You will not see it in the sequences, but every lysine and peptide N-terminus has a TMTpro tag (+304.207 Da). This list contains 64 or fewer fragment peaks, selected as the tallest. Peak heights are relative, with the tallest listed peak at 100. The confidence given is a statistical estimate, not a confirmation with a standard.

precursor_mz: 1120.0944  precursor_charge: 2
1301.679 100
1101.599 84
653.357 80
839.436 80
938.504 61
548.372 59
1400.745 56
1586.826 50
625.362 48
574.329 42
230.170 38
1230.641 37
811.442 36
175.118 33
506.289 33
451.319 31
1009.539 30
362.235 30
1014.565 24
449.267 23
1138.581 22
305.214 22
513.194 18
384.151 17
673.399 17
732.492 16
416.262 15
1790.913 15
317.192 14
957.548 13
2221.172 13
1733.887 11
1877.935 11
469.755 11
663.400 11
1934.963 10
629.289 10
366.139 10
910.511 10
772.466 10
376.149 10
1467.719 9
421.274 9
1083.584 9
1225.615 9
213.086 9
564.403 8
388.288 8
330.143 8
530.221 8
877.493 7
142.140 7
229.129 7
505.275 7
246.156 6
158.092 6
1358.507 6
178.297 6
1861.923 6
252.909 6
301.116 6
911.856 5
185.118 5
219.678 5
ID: GSGFWVAESGGQVVGTVAAR (confident)
Monoisotopic mass: 2238.1718 Da; Matched intensity: 75%; Cleavages seen: 17 of 19; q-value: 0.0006; Precursor neutral mass: 2238.174 Da
Fragment ions: [(175.118, "y1"), (246.156, "y2"), (317.192, "y3"), (416.262, "y4"), (574.329, "y6"), (673.399, "y7"), (772.466, "y8"), (957.548, "y10"), (1014.565, "y11"), (1101.599, "y12"), (1230.641, "y13"), (1301.679, "y14"), (1400.745, "y15"), (1586.826, "y16"), (1733.887, "y17"), (1790.913, "y18"), (1877.935, "y19"), (362.235, "b1"), (449.267, "b2"), (506.289, "b3"), (653.357, "b4"), (839.436, "b5"), (938.504, "b6"), (1009.539, "b7"), (1138.581, "b8"), (1225.615, "b9"), (1467.719, "b12"), (158.092, "y1-NH3"), (229.129, "y2-NH3"), (1083.584, "y12-H2O"), (421.274, "a2"), (625.362, "a4"), (811.442, "a5"), (910.511, "a6"), (330.143, "internal-SGGQ"), (305.214, "whole tag")]

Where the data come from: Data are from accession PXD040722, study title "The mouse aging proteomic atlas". This sample is of Mus musculus origin. Experimental condition: strain: C57BL/6J; genotype: wild type; mixed in run: ages 6, 15, 24 and 30 months. The proteins underwent trypsin digestion. What were the spectra measured on? Orbitrap Fusion Lumos.